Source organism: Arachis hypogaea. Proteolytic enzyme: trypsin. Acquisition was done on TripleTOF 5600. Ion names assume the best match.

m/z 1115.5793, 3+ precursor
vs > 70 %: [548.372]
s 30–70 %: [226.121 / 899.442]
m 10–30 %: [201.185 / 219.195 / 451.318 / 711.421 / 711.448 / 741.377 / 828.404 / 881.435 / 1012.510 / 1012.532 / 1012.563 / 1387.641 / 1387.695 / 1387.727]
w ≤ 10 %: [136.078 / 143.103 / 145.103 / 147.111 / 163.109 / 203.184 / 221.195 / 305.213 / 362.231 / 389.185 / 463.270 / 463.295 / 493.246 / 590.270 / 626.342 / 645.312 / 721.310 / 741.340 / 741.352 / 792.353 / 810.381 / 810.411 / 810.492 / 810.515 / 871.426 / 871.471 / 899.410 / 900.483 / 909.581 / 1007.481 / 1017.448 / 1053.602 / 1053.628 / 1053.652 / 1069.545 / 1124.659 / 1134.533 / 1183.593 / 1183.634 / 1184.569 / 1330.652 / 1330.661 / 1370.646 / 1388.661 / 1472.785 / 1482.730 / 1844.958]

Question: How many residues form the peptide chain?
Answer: Peptide length = 27 residues.

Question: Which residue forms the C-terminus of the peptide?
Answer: Lysine (K).

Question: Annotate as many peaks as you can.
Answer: 451.318 y1, 548.372 y2, 711.421 y3, 810.492 y4, 909.581 y5, 1053.628 y7, 1124.659 y8, 810.411 y13^2, 1844.958 y15, 362.231 b1, 626.342 b3, 741.377 b4, 828.404 b5, 899.442 b6, 1012.532 b7, 1069.545 b8, 1183.593 b9, 1330.661 b10, 1387.695 b11, 810.381 b5-H2O, 881.435 b6-H2O, 1370.646 b11-NH3, 1482.730 b12-H2O, 389.185 int PQY, 136.078 Imm-Y, 305.213 tag ion

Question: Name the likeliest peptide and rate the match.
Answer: [+304.2054]-GTYDSAIGNFGIPQYGGSMAGSVVYPK[+304.2054]
Confidence in the match: high

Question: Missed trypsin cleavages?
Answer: No, none.

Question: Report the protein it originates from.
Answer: EGF-like domain-containing protein (Ahy_A09g042227, A0A445BF67), residues 45 to 71; the same sequence is also encoded elsewhere (other genes: 2).

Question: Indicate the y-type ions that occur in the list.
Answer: y1, y2, y3, y4, y5, y7, y8, y13 and y15.

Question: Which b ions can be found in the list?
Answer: b1, b3, b4, b5, b6, b7, b8, b9, b10 and b11.